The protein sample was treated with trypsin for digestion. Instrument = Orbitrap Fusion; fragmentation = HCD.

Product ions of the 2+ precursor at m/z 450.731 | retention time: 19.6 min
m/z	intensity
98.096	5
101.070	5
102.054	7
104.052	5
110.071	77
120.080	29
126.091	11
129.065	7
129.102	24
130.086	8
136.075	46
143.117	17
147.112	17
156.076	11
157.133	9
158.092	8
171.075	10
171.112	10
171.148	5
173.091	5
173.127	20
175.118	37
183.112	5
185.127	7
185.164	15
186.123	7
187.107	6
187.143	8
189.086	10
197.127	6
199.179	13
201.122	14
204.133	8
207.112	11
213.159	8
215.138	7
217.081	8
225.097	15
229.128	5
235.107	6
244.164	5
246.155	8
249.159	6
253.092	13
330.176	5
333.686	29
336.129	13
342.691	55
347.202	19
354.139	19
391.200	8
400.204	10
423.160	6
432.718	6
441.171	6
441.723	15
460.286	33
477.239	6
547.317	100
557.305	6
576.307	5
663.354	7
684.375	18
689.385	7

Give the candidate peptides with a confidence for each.
TDHSITAR
Assignment confidence: secure, 99%

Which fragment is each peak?
y5	547.32
Imm-H	110.07
y6^2+	342.69
y1	175.12
y4	460.29
y6-18^2+	333.69
internal SI-28	173.13
b3	354.14
y3	347.20
y6	684.38
internal HS	225.10
prec-18^2+	441.72
internal SI	201.12
internal DH	253.09
b3-18	336.13
y7^2+	400.20
a2	189.09
y1-17	158.09
b2	217.08
y7-18^2+	391.20
y2	246.16
internal IT-28	187.14
internal IT	215.14
b4	441.17
b4-18	423.16
internal IT-18	197.13
internal TA	173.09
y3-17	330.18
y2-17	229.13
internal SI-18	183.11

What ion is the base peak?
It is y5 at m/z 547.317: the last 5 residues (SITAR), charge 1+.

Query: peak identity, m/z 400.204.
m/z 400.204 corresponds to y7^2+, i.e. the last 7 residues (DHSITAR), charge 2+.